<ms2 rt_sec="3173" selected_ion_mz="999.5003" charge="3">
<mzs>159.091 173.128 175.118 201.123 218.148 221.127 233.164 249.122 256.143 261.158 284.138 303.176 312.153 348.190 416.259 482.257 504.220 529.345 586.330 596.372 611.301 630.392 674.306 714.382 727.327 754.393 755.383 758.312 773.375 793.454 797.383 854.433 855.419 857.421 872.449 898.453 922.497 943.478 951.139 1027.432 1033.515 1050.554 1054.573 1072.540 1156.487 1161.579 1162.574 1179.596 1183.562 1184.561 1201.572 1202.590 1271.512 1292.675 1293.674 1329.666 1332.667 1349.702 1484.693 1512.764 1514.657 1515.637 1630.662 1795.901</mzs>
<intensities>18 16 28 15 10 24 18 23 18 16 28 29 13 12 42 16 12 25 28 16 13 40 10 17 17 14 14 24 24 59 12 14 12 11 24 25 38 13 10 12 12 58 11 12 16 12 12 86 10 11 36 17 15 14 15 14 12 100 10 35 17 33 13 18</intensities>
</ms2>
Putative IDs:
- IFSNPDVVAEEPWYGIEQEYTLLQR	90%
PTMs: none; Calculated mass: 2995.4604 Da; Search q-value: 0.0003
Annotation: y1 (175.118), y2 (303.176), y3 (416.259), y4 (529.345), y5 (630.392), y6 (793.454), y7 (922.497), y8 (1050.554), y9 (1179.596), y10 (1292.675), y11 (1349.702), y12 (1512.764), y14 (1795.901), y14++ (898.453), b2 (261.158), b3 (348.190), b6 (674.306), b7 (773.375), b8 (872.449), b9 (943.478), b10 (1072.540), b11 (1201.572), b13 (1484.693), y8-NH3 (1033.515), y9-H2O (1161.579), y9-NH3 (1162.574), y11-NH3 (1332.667), b8-H2O (854.433), b8-NH3 (855.419), b11-H2O (1183.562), a2 (233.164), PW-CO internal (256.143), PW internal (284.138), PDV internal (312.153), PDVVA internal (482.257), PWYG internal (504.220), PDVVAE internal (611.301), immonium W (159.091), b11-H2O iso1 (1184.561), y10 iso1 (1293.674)

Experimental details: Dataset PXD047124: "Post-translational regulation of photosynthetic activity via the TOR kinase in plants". Origin (species): Nicotiana benthamiana. Experimental condition: material: leaf; treatment: vehicle (DMSO). Cleaved with trypsin. MS/MS on Q Exactive, fragmentation by HCD.